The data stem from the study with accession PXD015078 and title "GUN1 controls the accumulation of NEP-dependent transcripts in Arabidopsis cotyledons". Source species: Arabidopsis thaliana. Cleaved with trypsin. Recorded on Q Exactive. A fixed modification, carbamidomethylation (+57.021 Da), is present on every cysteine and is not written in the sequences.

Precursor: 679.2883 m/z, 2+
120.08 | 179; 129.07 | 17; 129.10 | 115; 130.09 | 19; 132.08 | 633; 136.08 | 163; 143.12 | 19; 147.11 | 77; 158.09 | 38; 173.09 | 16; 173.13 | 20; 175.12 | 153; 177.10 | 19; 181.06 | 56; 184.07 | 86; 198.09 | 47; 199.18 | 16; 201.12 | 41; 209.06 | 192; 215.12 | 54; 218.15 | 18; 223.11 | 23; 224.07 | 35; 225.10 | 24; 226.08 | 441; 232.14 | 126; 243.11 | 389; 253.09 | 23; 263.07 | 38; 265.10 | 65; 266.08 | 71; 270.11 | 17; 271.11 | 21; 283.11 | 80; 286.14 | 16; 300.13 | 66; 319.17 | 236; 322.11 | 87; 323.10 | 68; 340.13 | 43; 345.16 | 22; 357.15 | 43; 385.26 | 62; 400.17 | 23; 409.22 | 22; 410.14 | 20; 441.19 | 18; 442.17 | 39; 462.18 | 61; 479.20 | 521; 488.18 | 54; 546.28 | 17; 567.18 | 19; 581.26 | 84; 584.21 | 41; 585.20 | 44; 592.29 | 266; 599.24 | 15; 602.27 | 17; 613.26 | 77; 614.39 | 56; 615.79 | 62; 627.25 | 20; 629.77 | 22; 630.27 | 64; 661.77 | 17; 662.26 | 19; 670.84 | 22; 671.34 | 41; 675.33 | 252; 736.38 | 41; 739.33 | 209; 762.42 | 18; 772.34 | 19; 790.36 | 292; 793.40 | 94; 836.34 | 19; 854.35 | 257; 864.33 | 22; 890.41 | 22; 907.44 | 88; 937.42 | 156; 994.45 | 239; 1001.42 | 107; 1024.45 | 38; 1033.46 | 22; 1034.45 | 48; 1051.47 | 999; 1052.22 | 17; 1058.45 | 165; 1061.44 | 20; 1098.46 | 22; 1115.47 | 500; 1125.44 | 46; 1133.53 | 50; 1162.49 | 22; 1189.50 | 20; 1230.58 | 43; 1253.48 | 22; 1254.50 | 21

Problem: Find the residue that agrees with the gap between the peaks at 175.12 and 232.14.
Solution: The separation is 57.02, consistent with glycine (G) at residue mass 57.02.

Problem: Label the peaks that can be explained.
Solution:
- 1051.47: y10-CH4SO
- 479.20: y4
- 1115.47: y10
- 226.08: b2-NH3
- 243.11: b2
- 790.36: y7-CH4SO
- 592.29: y5
- 854.35: y7
- 675.33: y6-CH4SO
- 994.45: y9-CH4SO
- 319.17: y3
- 739.33: y6
- 120.08: imm. F
- 1058.45: y9
- 937.42: y8-CH4SO
- 175.12: y1
- 232.14: y2
- 1001.42: y8
- 283.11: b3-NH3
- 613.26: y11-H2O^2
- 300.13: b3
- 462.18: y4-NH3
- 215.12: a2
- 357.15: b4
- 340.13: b4-NH3
- 263.07: internal-DM[+15.9949]
- 158.09: y1-NH3
- 225.10: b2-H2O
- 410.14: internal-FDM[+15.9949]
- 836.34: y7-H2O

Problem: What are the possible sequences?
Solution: NQGGFDM[+15.9949]ICSGR
Match confidence: very strong, 99%

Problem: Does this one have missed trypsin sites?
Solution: Missed sites: 0.

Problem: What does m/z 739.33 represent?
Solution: Ion y6 is the peak at m/z 739.33: the last 6 residues (MICSGR), charge 1+.

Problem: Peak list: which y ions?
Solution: y1, y2, y3, y4, y5, y6, y7, y8, y9 and y10.